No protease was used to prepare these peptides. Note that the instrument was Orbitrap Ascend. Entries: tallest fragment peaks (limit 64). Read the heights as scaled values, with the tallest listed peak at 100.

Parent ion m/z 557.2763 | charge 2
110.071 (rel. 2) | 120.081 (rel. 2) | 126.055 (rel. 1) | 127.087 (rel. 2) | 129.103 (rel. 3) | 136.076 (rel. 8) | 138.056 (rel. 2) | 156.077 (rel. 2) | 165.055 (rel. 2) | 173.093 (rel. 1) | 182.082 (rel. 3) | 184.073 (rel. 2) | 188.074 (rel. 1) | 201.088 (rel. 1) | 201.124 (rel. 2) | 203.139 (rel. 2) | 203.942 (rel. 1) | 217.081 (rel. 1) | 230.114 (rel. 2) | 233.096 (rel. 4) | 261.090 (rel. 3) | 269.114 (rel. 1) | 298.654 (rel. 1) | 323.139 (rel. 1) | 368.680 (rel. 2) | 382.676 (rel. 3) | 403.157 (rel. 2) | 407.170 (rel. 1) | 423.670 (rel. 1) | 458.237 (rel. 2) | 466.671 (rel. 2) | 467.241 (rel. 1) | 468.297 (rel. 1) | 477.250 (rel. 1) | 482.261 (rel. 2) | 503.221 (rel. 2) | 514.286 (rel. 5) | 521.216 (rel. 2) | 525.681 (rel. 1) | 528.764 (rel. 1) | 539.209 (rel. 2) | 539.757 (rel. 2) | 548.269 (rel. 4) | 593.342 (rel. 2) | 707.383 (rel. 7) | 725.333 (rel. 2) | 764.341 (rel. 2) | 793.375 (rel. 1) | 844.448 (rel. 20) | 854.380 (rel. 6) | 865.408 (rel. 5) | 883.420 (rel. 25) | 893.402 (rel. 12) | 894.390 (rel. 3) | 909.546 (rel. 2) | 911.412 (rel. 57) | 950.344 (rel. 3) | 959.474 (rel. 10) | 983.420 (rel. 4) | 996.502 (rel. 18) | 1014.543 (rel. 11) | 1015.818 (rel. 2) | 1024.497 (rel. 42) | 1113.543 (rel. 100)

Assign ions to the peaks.
1113.54: precursor
911.41: b8
1024.50: b9
883.42: a8
844.45: y7
996.50: a9
893.40: b8-18
959.47: y8
707.38: y6
548.27: precursor-18^2
382.68: b7^2
894.39: b8-17
120.08: Imm-F
110.07: Imm-H
593.34: y5
764.34: b7
203.14: y2
521.22: b5
127.09: a2
528.76: y9^2
407.17: b4

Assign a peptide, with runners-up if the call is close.
GPDHNRSFIA (confidence 99%)

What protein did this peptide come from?
ATP-dependent RNA helicase A (DHX9, Q08211), residues 204 to 213.

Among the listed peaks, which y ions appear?
y2, y5, y6, y7, y8 and y9.

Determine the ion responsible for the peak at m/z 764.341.
m/z 764.341 is b7: the first 7 residues (GPDHNRS), charge 1+.